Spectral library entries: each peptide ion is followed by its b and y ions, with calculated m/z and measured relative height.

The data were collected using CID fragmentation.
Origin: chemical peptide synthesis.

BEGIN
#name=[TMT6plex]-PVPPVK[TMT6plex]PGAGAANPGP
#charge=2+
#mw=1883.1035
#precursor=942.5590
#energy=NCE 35
|mz|intensity|label|
|---:|---:|---:|
|1458.8267|100|y14|
|426.2914|78|b2|
|808.3948|45|y10|
|1076.7233|45|b6|
|729.9169|30|y14²⁺|
|651.4209|28|b9²⁺|
|715.4502|18|b11²⁺|
|1429.8932|17|b11|
|719.4653|15|b5|
|1165.6527|13|y11|
|885.0273|12|b15²⁺|
|1301.8346|10|b9|
|455.2249|8|y5|
|711.3420|8|y9|
|1361.7739|8|y13|
|679.9316|7|b10²⁺|
|856.5166|7|b14²⁺|
|681.3906|5|y13²⁺|
|779.4512|5|y15²⁺|
|1173.7760|5|b7|
|1230.7975|5|b8|
|523.3442|3|b3|
|750.9688|3|b12²⁺|
|1264.7211|3|y12|
|1557.8950|3|y15|
|615.9023|2|b8²⁺|
|654.3206|2|y8|
END

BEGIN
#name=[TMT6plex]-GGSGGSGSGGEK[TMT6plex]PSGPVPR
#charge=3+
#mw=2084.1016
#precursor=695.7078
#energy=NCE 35
|mz|intensity|label|
|---:|---:|---:|
|533.8322|100|y8²⁺|
|907.4759|54|b17²⁺|
|709.3992|51|y7|
|1019.4591|35|b11|
|956.0023|33|b18²⁺|
|688.8622|29|b12²⁺|
|689.3416|28|b7|
|809.4153|23|b15²⁺|
|655.3749|19|y11²⁺|
|780.9045|19|b14²⁺|
|525.3143|15|y5|
|899.9659|11|y18²⁺|
|272.1717|9|y2|
|626.8642|9|y10²⁺|
|871.4551|9|y17²⁺|
|632.3201|8|b6|
|727.4017|8|y13²⁺|
|827.9391|8|y16²⁺|
|890.4166|8|b10|
|468.2929|7|y4|
|545.2881|7|b5|
|776.3736|7|b8|
|598.3535|6|y9²⁺|
|770.9177|6|y14²⁺|
|799.4284|6|y15²⁺|
|431.2452|5|b3|
|488.2666|5|b4|
|612.3464|5|y6|
|833.3951|5|b9|
|857.9417|5|b16²⁺|
|1066.6571|5|y8|
|287.1917|4|b1|
|344.2131|4|b2|
|737.3885|3|b13²⁺|
|1309.7426|2|y11|
|1376.7170|2|b12|
|355.2032|1|y7²⁺|
|1252.7211|1|y10|
END

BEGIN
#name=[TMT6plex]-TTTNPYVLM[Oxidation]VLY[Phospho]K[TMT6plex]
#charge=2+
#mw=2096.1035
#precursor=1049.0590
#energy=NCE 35
|mz|intensity|label|
|---:|---:|---:|
|1006.5406|100|b7|
|647.3562|97|b4|
|978.4933|86|y5|
|1450.7618|75|y9|
|1119.6248|51|b8|
|732.3895|46|y3|
|1091.5774|46|y6|
|1766.9001|46|y12|
|619.3054|42|y2|
|907.4723|41|b6|
|831.4579|39|y4|
|376.2757|35|y1|
|1365.7285|25|b10|
|883.9537|23|y12²⁺|
|1266.6602|22|b9|
|1478.8126|22|b11|
|533.3132|18|b3|
|1190.6458|15|y7|
|1353.7091|12|y8|
|1721.8423|12|b12|
|744.4089|11|b5|
|331.2179|10|b1|
|1564.8048|10|y10|
|1665.8524|8|y11|
|432.2656|7|b2|
|833.4299|6|y11²⁺|
|725.8846|5|y9²⁺|
|677.3582|4|y8²⁺|
|595.8265|3|y7²⁺|
|546.2923|2|y6²⁺|
|782.9060|2|y10²⁺|
END

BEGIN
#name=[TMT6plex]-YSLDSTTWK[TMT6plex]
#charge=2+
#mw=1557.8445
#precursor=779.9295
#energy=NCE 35
|mz|intensity|label|
|---:|---:|---:|
|708.3766|100|b4|
|851.4824|90|y5|
|1166.6255|26|y8|
|376.2757|19|y1|
|966.5094|19|y6|
|562.3550|18|y2|
|764.4504|17|y4|
|393.2336|13|b1|
|480.2656|13|b2|
|663.4027|13|y3|
|997.5040|10|b7|
|896.4563|9|b6|
|593.3496|8|b3|
|1079.5934|8|y7|
|795.4086|7|b5|
|1183.5833|5|b8|
END

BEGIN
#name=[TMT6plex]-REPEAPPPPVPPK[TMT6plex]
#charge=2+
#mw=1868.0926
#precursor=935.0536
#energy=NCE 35
|mz|intensity|label|
|---:|---:|---:|
|1299.7258|100|b10|
|570.3813|74|y3|
|376.2757|38|y1|
|1057.6608|35|y8|
|812.4464|34|b5|
|741.4092|25|b4|
|863.5552|14|y6|
|960.6080|11|y7|
|473.3285|10|y2|
|1128.6979|10|y9|
|1354.7932|10|y11|
|552.3060|9|b8²⁺|
|515.3139|7|b2|
|386.2713|6|b1|
|742.4215|6|y12²⁺|
|909.4991|6|b6|
|650.3666|4|b10²⁺|
|1006.5519|4|b7|
|698.8929|3|b11²⁺|
|503.7796|2|b7²⁺|
|600.8323|2|b9²⁺|
|766.5024|2|y5|
|1103.6046|2|b8|
|1396.7786|2|b11|
|1483.8358|2|y12|
|669.4497|1|y4|
|747.4193|1|b12²⁺|
|1200.6575|1|b9|
END

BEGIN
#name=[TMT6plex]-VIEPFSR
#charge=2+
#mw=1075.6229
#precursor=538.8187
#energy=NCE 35
|mz|intensity|label|
|---:|---:|---:|
|506.2722|100|y4|
|571.3653|75|b3|
|748.3988|20|y6|
|329.2386|15|b1|
|815.4865|13|b5|
|442.3227|11|b2|
|902.5185|9|b6|
|635.3148|5|y5|
|175.1190|4|y1|
|668.4180|2|b4|
|262.1510|1|y2|
END

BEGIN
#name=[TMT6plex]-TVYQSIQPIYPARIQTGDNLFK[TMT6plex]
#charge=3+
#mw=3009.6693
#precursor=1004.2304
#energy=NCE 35
|mz|intensity|label|
|---:|---:|---:|
|981.5541|100|y15²⁺|
|750.4711|66|y4|
|1131.1100|65|b18²⁺|
|1291.2024|58|y20²⁺|
|1049.5829|52|b7|
|1340.7367|45|y21²⁺|
|1145.6415|42|y18²⁺|
|794.9540|32|y12²⁺|
|921.5243|27|b6|
|376.2757|20|y1|
|922.5195|20|y6|
|1045.5834|20|y16²⁺|
|1209.6708|20|y19²⁺|
|721.4082|19|b4|
|808.4402|19|b5|
|994.5620|18|b15²⁺|
|430.2863|15|b2|
|593.3496|15|b3|
|1244.6735|15|b20²⁺|
|1102.1255|14|y17²⁺|
|1318.2078|14|b21²⁺|
|873.9907|12|b13²⁺|
|1259.7197|12|b9|
|1422.7831|12|b10|
|523.3442|11|y2|
|876.4857|11|y13²⁺|
|1264.7098|11|y9|
|933.0278|10|y14²⁺|
|1023.5672|10|y7|
|1188.1315|9|b19²⁺|
|1588.9009|8|y12|
|331.2179|7|b1|
|636.4282|7|y3|
|865.4981|7|y5|
|1962.1011|6|y15|
|1073.5966|5|b17²⁺|
|1146.6356|5|b8|
|1151.6259|5|y8|
|1045.0858|3|b16²⁺|
|1420.8110|3|y10|
|710.9091|2|y10²⁺|
|746.4277|2|y11²⁺|
|1751.9642|2|y13|
|375.7392|1|y4²⁺|
|1491.8481|1|y11|
|1590.8729|1|b12|
END

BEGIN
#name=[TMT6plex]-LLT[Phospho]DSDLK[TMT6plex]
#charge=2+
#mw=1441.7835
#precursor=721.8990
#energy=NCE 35
|mz|intensity|label|
|---:|---:|---:|
|489.3598|100|y2|
|691.4188|94|y4|
|806.4457|71|y5|
|954.4382|55|b6|
|376.2757|50|y1|
|637.3524|36|b3|
|752.3793|32|b4|
|456.3383|25|b2|
|343.2543|23|b1|
|604.3867|16|y3|
|1067.5223|16|b7|
|987.4597|9|y6|
|1100.5438|6|y7|
|839.4113|4|b5|
|346.2130|2|y4²⁺|
|550.7755|2|y7²⁺|
|494.2335|1|y6²⁺|
END

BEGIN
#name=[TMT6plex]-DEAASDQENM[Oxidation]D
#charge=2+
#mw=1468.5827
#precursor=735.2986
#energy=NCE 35
|mz|intensity|label|
|---:|---:|---:|
|703.3460|100|b5|
|616.3140|48|b4|
|1075.4741|26|b8|
|946.4315|18|b7|
|545.2769|17|b3|
|395.1231|16|y3|
|854.2833|16|y7|
|652.2243|15|y5|
|818.3729|15|b6|
|767.2512|12|y6|
|1189.5171|11|b9|
|925.3204|9|y8|
|474.2397|8|b2|
|524.1657|8|y4|
|345.1971|7|b1|
|996.3575|7|y9|
|281.0802|6|y2|
|1125.4000|2|y10|
END

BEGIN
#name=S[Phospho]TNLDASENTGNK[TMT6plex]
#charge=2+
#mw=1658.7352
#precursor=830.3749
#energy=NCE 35
|mz|intensity|label|
|---:|---:|---:|
|978.5054|100|y7|
|762.4307|72|y5|
|1164.5695|58|y9|
|1049.5425|50|y8|
|547.3401|49|y3|
|891.4733|46|y6|
|376.2757|41|y1|
|648.3878|38|y4|
|769.2764|31|b7|
|496.1803|30|b4|
|639.3304|27|y10²⁺|
|696.3519|24|y11²⁺|
|490.3187|19|y2|
|746.8757|17|y12²⁺|
|682.2444|15|b6|
|1277.6534|15|y10|
|383.0963|10|b3|
|611.2073|10|b5|
|1113.4095|10|b10|
|1012.3619|9|b9|
|898.3190|7|b8|
|1284.4740|6|b12|
|269.0533|5|b2|
|446.2403|5|y6²⁺|
|489.7563|4|y7²⁺|
|1170.4310|4|b11|
|525.2749|3|y8²⁺|
END